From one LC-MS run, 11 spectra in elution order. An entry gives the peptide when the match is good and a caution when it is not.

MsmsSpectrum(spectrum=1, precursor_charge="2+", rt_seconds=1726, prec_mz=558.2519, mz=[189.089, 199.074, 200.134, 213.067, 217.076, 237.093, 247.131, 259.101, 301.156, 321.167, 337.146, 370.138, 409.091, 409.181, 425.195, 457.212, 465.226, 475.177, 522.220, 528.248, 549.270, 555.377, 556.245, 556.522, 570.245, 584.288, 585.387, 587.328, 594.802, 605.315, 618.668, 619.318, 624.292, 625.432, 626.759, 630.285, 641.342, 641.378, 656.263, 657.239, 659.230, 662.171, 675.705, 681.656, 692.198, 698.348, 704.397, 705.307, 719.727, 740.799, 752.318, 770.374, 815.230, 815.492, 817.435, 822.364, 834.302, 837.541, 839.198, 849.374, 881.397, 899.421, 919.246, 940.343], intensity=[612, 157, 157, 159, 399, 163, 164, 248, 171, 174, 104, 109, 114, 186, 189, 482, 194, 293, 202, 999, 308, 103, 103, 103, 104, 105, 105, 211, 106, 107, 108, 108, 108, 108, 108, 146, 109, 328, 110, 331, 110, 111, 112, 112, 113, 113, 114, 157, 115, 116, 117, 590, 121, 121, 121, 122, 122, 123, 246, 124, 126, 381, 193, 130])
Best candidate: SEEEIAKYM[Oxidation]
How sure: 90%
Calculated monoisotopic mass: 1114.4852 Da
Error: +3.6 ppm
Protein's organism: Homo sapiens
Explained peaks: 457.212 y3 | 528.248 y4 | 641.342 y5 | 321.167 y5++ | 770.374 y6 | 899.421 y7 | 881.397 y7-H2O | 199.074 b2-H2O | 570.245 b5-H2O | 189.089 a2

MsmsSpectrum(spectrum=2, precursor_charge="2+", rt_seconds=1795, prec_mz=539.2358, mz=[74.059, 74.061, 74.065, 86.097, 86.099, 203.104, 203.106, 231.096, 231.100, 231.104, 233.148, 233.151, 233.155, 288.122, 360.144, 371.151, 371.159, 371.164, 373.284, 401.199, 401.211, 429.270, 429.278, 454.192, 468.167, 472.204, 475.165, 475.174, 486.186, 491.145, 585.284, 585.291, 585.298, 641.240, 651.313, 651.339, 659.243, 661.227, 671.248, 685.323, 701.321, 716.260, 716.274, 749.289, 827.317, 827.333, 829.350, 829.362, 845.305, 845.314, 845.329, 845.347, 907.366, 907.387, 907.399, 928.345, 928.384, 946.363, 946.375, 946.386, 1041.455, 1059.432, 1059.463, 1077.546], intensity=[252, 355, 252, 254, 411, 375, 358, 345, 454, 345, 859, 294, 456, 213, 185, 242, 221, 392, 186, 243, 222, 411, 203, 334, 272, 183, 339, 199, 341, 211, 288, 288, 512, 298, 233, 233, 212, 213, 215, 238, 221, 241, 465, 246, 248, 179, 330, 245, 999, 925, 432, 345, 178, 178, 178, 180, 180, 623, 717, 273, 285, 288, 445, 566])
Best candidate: TEEDPSGETL
How sure: 95%
Calculated monoisotopic mass: 1076.4510 Da
Error: +5.6 ppm
Protein's organism: Homo sapiens
Explained peaks: 233.151 y2 | 231.096 b2 | 360.144 b3 | 475.165 b4 | 659.243 b6 | 716.274 b7 | 845.314 b8 | 946.363 b9 | 401.199 y4-H2O | 585.291 y6-H2O | 829.362 y8-H2O | 641.240 b6-H2O | 827.317 b8-H2O | 928.345 b9-H2O | 74.061 a1 | 203.104 a2 | 472.204 int. PSGET | 74.059 T immonium | 86.097 L/I immonium

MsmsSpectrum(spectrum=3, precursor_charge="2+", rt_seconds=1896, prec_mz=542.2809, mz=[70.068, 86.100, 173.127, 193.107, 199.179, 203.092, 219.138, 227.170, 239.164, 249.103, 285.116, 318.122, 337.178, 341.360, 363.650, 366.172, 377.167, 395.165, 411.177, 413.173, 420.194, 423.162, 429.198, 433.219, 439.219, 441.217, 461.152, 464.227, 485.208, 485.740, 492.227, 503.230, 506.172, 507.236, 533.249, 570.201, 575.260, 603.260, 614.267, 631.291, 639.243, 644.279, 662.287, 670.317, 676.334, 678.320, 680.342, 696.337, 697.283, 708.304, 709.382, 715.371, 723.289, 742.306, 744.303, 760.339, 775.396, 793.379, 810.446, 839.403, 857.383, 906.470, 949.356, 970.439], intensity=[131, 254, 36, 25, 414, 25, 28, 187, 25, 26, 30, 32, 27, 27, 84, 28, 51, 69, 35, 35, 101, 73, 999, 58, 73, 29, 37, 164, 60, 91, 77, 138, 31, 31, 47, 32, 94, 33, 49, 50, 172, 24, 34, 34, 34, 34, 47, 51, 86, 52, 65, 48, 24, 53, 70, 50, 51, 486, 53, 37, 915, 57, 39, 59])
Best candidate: ILPEQHM[Oxidation]SL
How sure: 99%
Calculated monoisotopic mass: 1082.5430 Da
Error: +3.9 ppm
Protein's organism: Homo sapiens
Explained peaks: 219.138 y2 | 366.172 y3 | 503.230 y4 | 631.291 y5 | 760.339 y6 | 857.383 y7 | 429.198 y7++ | 485.740 y8++ | 433.219 b7++ | 614.267 y5-NH3 | 696.337 y6-CH4SO | 420.194 y7-H2O++ | 906.470 y8-CH4SO | 199.179 a2 | 492.227 int. PEQH

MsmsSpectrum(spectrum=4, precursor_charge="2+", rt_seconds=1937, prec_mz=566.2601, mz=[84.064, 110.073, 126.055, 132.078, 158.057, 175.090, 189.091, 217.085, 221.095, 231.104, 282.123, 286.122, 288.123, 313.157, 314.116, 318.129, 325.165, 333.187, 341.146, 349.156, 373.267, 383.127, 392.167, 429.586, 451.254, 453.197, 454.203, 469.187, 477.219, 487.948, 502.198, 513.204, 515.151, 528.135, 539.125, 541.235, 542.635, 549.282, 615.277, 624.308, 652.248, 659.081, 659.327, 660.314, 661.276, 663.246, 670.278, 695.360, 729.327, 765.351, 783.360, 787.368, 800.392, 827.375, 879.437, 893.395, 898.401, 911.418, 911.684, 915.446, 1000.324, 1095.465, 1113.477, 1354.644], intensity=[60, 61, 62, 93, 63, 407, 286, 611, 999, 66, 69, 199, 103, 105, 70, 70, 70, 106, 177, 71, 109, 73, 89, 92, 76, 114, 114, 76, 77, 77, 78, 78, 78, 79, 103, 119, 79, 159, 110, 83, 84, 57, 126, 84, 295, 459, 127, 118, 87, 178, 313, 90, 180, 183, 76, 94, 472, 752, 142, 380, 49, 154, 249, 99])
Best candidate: not identified

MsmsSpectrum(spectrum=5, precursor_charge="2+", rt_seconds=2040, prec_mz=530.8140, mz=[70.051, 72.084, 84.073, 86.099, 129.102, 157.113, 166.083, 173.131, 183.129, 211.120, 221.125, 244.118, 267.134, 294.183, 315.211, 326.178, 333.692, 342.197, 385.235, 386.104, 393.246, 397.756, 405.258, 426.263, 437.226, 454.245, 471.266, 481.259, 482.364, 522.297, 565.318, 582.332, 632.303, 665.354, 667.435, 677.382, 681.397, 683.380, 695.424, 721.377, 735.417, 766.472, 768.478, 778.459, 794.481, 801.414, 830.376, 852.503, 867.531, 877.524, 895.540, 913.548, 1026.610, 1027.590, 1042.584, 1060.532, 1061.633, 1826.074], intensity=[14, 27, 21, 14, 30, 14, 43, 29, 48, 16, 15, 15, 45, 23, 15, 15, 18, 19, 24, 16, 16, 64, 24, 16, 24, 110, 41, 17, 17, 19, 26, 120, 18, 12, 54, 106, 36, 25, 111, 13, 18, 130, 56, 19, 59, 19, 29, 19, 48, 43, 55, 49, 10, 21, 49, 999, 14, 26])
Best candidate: RAPEKIVTF
How sure: 95%
Calculated monoisotopic mass: 1059.6077 Da
Error: +5.4 ppm
Protein's organism: Homo sapiens
Explained peaks: 166.083 y1 | 267.134 y2 | 454.245 b4 | 582.332 b5 | 695.424 b6 | 794.481 b7 | 895.540 b8 | 211.120 b2-NH3 | 565.318 b5-NH3 | 877.524 b8-H2O | 522.297 prec-NH3++ | 86.099 L/I immonium

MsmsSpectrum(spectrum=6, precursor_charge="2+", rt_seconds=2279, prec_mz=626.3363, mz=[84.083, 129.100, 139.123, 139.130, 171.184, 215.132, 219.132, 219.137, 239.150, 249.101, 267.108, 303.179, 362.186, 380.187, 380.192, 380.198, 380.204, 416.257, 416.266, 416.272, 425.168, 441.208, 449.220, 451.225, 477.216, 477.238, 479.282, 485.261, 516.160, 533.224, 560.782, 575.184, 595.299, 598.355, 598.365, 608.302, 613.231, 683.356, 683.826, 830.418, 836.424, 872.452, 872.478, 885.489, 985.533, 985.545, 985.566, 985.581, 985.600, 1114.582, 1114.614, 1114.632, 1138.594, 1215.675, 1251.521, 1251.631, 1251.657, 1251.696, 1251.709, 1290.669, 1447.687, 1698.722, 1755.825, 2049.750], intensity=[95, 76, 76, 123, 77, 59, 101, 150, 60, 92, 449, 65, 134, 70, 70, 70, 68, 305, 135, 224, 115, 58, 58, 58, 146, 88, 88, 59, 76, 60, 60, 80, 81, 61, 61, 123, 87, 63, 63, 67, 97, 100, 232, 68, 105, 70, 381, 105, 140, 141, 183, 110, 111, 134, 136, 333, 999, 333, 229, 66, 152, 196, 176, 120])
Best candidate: HEIEVIDQRL
How sure: 90%
Calculated monoisotopic mass: 1250.6619 Da
Error: -3.1 ppm
Protein's organism: Homo sapiens
Explained peaks: 416.266 y3 | 872.478 y7 | 985.566 y8 | 1114.614 y9 | 267.108 b2 | 380.192 b3 | 608.302 b5 | 836.424 b7 | 560.782 b9++ | 249.101 b2-H2O | 362.186 b3-H2O

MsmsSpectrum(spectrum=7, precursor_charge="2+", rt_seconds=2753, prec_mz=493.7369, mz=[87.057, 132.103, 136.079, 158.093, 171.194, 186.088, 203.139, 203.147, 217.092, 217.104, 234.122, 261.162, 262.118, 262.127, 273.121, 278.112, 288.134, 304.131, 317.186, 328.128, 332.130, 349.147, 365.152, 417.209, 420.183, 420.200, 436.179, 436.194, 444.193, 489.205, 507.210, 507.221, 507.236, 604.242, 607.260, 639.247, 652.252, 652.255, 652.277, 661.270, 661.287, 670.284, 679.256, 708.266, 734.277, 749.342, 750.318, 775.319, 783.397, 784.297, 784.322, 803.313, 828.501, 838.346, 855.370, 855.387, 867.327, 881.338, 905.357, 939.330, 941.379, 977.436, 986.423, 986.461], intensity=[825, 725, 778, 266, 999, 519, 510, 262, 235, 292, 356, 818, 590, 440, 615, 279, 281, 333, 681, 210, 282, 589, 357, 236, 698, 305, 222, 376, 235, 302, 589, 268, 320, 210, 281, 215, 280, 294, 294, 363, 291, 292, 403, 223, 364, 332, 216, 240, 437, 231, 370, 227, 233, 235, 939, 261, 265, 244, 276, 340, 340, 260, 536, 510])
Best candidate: SANFSYNAL
How sure: 95%
Calculated monoisotopic mass: 985.4505 Da
Error: +8.8 ppm
Protein's organism: Homo sapiens
Explained peaks: 132.103 y1 | 203.139 y2 | 317.186 y3 | 273.121 b3 | 420.183 b4 | 507.221 b5 | 670.284 b6 | 784.322 b7 | 855.370 b8 | 489.205 b5-H2O | 652.277 b6-H2O | 838.346 b8-NH3 | 986.461 prec | 87.057 N immonium

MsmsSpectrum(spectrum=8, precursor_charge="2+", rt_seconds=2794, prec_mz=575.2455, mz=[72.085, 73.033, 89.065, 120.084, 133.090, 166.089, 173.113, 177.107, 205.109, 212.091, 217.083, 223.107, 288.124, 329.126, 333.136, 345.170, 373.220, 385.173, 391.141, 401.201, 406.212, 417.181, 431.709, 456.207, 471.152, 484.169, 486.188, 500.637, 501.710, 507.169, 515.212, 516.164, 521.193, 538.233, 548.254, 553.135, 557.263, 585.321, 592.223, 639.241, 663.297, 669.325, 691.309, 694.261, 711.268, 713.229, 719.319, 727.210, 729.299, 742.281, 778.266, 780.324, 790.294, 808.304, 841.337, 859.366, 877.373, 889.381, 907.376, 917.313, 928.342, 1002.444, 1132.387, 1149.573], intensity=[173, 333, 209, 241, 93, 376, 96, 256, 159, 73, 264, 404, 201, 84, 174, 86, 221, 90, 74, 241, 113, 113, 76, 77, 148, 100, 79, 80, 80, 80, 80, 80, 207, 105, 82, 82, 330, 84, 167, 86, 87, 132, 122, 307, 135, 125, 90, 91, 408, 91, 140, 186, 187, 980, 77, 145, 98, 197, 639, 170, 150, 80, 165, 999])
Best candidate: no peptide assigned

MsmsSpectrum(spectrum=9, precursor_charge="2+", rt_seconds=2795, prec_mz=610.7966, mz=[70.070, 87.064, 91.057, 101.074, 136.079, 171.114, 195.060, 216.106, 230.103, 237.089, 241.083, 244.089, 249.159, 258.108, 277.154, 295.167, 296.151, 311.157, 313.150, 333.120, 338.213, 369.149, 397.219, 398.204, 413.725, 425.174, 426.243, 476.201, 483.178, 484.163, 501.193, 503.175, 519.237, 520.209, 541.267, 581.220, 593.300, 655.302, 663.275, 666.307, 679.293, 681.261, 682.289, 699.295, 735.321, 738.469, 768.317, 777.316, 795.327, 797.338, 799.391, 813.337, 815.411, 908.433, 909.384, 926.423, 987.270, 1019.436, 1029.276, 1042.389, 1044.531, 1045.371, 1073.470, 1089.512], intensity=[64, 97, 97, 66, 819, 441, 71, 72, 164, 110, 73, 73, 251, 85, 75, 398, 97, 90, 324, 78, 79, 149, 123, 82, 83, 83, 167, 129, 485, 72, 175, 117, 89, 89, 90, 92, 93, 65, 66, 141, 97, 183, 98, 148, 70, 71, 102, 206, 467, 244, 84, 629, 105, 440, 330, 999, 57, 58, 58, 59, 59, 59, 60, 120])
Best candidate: QEQDPTNLYI
How sure: 90%
Calculated monoisotopic mass: 1219.5721 Da
Error: +5.4 ppm
Explained peaks: 295.167 y2 | 258.108 b2 | 501.193 b4 | 699.295 b6 | 813.337 b7 | 926.423 b8 | 277.154 y2-H2O | 241.083 b2-NH3 | 483.178 b4-H2O | 484.163 b4-NH3 | 581.220 b5-NH3 | 795.327 b7-H2O | 313.150 int. PTN

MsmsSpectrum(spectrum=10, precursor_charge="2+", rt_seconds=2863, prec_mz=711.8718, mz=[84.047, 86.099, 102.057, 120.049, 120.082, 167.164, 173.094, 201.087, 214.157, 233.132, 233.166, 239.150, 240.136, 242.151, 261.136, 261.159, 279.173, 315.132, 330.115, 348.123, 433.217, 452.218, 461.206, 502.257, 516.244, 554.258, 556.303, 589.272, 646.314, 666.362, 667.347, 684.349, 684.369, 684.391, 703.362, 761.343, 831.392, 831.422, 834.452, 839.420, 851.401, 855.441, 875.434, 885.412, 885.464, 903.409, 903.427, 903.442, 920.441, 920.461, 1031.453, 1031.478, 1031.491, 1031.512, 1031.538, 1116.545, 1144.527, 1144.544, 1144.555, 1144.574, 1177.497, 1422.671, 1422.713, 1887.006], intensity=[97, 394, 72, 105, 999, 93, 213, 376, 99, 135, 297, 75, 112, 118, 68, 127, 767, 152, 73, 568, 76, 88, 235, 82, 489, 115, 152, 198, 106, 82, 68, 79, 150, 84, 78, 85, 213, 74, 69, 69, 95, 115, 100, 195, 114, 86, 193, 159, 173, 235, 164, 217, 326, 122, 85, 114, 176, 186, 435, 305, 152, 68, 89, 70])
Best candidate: AEM[Oxidation]IQKGEQLFL
How sure: 99%
Calculated monoisotopic mass: 1421.7225 Da
Error: +4.6 ppm
Protein's organism: Homo sapiens
Explained peaks: 279.173 y2 | 201.087 b2 | 348.123 b3 | 461.206 b4 | 589.272 b5 | 903.427 b8 | 452.218 b8++ | 1031.478 b9 | 516.244 b9++ | 1144.574 b10 | 646.314 b11++ | 261.159 y2-H2O | 667.347 y11-H2O++ | 330.115 b3-H2O | 885.412 b8-H2O | 173.094 a2 | 875.434 a8 | 703.362 prec-NH3++ | 214.157 int. IQ-CO | 242.151 int. IQ | 315.132 int. GEQ | 86.099 L/I immonium | 120.082 F immonium

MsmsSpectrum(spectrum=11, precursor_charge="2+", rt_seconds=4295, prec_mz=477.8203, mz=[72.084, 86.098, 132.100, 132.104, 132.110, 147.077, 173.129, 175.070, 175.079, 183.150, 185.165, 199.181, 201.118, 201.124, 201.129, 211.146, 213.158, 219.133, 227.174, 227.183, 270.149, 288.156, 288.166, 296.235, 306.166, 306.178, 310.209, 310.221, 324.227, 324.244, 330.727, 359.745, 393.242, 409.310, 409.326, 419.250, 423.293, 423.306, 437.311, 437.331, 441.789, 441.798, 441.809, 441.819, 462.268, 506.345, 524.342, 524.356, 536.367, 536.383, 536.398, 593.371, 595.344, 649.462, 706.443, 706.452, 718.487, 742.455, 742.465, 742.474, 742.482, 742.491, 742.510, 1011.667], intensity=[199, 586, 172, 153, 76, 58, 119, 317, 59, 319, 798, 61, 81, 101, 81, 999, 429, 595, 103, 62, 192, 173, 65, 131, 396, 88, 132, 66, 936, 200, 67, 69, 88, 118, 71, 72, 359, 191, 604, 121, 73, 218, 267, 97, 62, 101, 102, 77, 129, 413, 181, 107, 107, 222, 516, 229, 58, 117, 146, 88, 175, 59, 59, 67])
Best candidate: VLPLIISSL
How sure: 95%
Calculated monoisotopic mass: 953.6161 Da
Error: +10.4 ppm
Protein's organism: Homo sapiens
Explained peaks: 132.100 y1 | 219.133 y2 | 306.166 y3 | 419.250 y4 | 742.474 y7 | 213.158 b2 | 310.209 b3 | 423.293 b4 | 536.383 b5 | 649.462 b6 | 201.124 y2-H2O | 288.156 y3-H2O | 718.487 b7-H2O | 185.165 a2 | 324.227 int. LPL | 437.311 int. LPLI | 524.342 int. PLIIS | 86.098 L/I immonium

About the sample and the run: Sampled organism(s): Homo sapiens. The study asks whether the peptide-editing chaperone tapasin focuses the MHC class I peptide repertoire toward high-affinity ligands. MHC class I peptides were eluted from 721.220 cells engineered to express tapasin and one of three closely related allomorphs: HLA-B*44:02 (tapasin dependent), HLA-B*44:05 (tapasin independent) or HLA-B*44:05 W147A (tapasin dependent). The peptides of each line were fractionated into pools and analysed by mass spectrometry. Experimental condition: strain: LCL 721.220; material: B-lymphoblast cell line; genotype: HLA-B*44:05 with tapasin; extract: MHC class I immunoaffinity purified peptides, acid eluted; fraction: 6. The peptides were measured without protease digestion. Note that the instrument was TripleTOF 5600.